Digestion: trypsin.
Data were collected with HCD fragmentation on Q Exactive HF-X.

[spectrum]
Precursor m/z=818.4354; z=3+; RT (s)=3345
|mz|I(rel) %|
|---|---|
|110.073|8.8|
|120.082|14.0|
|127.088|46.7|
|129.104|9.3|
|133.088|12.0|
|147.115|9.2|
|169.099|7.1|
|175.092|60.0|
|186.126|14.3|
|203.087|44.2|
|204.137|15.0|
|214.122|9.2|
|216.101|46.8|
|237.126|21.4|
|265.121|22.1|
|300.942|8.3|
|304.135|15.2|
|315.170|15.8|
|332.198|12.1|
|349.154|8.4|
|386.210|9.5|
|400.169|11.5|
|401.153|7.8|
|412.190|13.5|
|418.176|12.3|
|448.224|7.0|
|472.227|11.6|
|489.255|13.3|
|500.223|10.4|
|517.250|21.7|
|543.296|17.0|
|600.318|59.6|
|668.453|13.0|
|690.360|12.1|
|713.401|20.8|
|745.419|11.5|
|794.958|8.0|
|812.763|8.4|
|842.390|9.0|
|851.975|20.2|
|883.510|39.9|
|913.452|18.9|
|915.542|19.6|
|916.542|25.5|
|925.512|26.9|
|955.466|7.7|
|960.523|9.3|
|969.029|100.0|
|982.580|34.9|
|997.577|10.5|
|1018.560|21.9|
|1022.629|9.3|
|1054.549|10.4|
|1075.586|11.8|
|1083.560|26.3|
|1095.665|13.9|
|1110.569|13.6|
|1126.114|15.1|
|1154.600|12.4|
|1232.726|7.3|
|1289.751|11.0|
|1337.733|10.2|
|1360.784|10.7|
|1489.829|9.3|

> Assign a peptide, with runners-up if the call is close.
AMTNVSFNVEAGHIVGLIGPNGAGK (almost certain)

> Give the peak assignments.
110.07	Imm-H
120.08	Imm-F
129.10	y1-H2O
147.12	y1
175.09	a2
186.13	y2-H2O
203.09	b2
204.14	y2
214.12	int. NV
216.10	int. TN
304.14	b3
315.17	y4-NH3
332.20	y4
349.15	int. SFN
400.17	b4-H2O
401.15	b4-NH3
448.22	int. NVSF
489.26	a5
500.22	b5-NH3
517.25	b5
543.30	y6
600.32	y7
713.40	y8
745.42	y16++
794.96	y17++
812.76	p-NH3+++
851.98	y18++
883.51	y10
925.51	y19++
960.52	y20-NH3++
969.03	y20++
982.58	y11
1018.56	y21++
1075.59	y22++
1095.67	y12
1126.11	y23++
1232.73	y13
1289.75	y14
1360.78	y15
1489.83	y16

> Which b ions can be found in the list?
b2, b3 and b5.

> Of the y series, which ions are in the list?
y1, y2, y4, y6, y7, y8, y10, y11, y12, y13, y14, y15, y16, y17, y18, y19, y20, y21, y22 and y23.

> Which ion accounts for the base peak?
At m/z 969.029 the ion is y20++, which denotes the last 20 residues (SFNVEAGHIVGLIGPNGAGK), charge 2+.

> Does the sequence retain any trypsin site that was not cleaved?
Missed sites: 0.